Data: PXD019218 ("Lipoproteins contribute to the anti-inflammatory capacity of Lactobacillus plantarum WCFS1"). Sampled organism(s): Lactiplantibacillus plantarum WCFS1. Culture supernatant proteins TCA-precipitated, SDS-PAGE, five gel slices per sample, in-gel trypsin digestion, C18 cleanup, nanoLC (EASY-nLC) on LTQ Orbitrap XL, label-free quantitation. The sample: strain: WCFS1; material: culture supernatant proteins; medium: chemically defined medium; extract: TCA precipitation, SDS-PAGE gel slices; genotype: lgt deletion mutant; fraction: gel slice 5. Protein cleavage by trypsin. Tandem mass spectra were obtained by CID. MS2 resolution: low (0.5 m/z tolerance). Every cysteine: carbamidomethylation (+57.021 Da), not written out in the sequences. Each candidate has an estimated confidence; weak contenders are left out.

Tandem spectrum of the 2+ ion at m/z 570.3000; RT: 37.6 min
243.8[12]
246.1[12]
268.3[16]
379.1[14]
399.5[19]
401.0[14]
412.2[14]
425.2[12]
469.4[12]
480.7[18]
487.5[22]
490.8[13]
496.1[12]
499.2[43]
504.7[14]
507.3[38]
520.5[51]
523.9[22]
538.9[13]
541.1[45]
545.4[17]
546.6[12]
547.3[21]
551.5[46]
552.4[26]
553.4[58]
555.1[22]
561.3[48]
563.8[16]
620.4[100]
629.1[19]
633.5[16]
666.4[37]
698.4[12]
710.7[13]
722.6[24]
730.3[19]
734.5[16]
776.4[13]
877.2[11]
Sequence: DGAYILNFAR
Estimated probability: 0.90
Mods: none
Chemical formula: C52H78N14O15
Theoretical neutral mass: 1138.5771 Da
Mass error: +7.3 ppm
Intensity explained: 28%
Bonds covered: 3 of 9
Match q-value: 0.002
Measured neutral mass: 1138.585 Da
Order taken from the database: D1-I5, N7-F8, A9-R10
Peak identities:
243.8[12] "n/a"
246.1[12] "y2"
268.3[16] "n/a"
379.1[14] "n/a"
399.5[19] "n/a"
401.0[14] "n/a"
412.2[14] "n/a"
425.2[12] "n/a"
469.4[12] "n/a"
480.7[18] "n/a"
487.5[22] "n/a"
490.8[13] "n/a"
496.1[12] "n/a"
499.2[43] "n/a"
504.7[14] "n/a"
507.3[38] "y4"
520.5[51] "b5"
523.9[22] "n/a"
538.9[13] "n/a"
541.1[45] "n/a"
545.4[17] "n/a"
546.6[12] "n/a"
547.3[21] "n/a"
551.5[46] "n/a"
552.4[26] "n/a"
553.4[58] "n/a"
555.1[22] "n/a"
561.3[48] "precursor-H2O++"
563.8[16] "n/a"
620.4[100] "y5"
629.1[19] "n/a"
633.5[16] "b6"
666.4[37] "n/a"
698.4[12] "n/a"
710.7[13] "n/a"
722.6[24] "n/a"
730.3[19] "n/a"
734.5[16] "n/a"
776.4[13] "n/a"
877.2[11] "n/a"